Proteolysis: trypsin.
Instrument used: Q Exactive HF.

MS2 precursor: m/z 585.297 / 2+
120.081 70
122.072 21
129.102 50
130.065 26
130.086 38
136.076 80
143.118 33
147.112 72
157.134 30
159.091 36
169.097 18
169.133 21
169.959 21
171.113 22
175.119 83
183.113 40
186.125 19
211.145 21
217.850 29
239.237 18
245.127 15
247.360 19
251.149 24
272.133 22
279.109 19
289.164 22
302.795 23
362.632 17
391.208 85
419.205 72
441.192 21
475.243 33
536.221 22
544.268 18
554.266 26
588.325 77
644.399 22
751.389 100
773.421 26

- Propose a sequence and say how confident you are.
  (-17.03)-QVAHYLWNR
Est. probability: 0.99
Next best: none

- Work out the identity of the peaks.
  y(5) = 751.39, a(4) = 391.21, y(1) = 175.12, imm Y = 136.08, y(4) = 588.33, b(4) = 419.21, a(2) = 183.11, imm W = 159.09, y(3) = 475.24, int VA-CO = 143.12, int VA = 171.11, y(2) = 289.16, y(2)-NH3 = 272.13

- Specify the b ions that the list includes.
  b4.